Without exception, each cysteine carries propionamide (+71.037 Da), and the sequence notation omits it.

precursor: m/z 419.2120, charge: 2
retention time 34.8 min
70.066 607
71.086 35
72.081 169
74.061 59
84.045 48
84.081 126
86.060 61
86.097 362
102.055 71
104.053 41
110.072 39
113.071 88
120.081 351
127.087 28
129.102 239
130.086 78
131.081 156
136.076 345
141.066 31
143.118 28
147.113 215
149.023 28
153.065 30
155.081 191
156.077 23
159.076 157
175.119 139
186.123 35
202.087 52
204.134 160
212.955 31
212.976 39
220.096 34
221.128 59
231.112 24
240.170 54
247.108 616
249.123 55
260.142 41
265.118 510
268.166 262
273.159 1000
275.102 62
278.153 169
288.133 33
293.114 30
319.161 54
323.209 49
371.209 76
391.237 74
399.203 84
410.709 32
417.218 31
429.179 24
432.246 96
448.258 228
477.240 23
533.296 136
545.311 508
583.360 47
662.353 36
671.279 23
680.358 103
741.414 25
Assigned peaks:
y1 147.113
y2 278.153
y3 391.237
y4 448.258
y5 545.311
y5^2 273.159
b2 293.114
y1-18 129.102
y1-17 130.086
y2-18 260.142
b2-18 275.102
b4-18 429.179
a1 102.055
a2 265.118
internal PG-28 127.087
internal PG 155.081
internal PGL 268.166
internal PGLM 399.203
Imm-P 70.066
Imm-E-18 84.045
Imm-K-17 84.081
Imm-L/I 86.097
Imm-M 104.053
Imm-Y 136.076
Suggested sequence: EYPGLMK
Match probability: 0.98
Modifications: none
Elemental formula: C38H60N8O11S
Calculated mass: 836.4102 Da
Error: -0.9 ppm
Matched intensity: 62%
Bond coverage: 5 of 6
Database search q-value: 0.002
Protein match: Peroxisomal sarcosine oxidase (PIPOX, Q29RU9)
Position in protein: 265-271
Species: Bos taurus
Probable second peptide in the scan: GTFTLDGK/2 at m/z 419.72, with b2 159.076, y2 204.134, y3 319.161, y4 432.246, y5 533.296, y6 680.358

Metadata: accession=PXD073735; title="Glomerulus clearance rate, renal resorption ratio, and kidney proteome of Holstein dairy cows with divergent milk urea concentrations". Species sampled: Bos taurus. Digestion protease: trypsin. What were the spectra measured on? Q Exactive HF.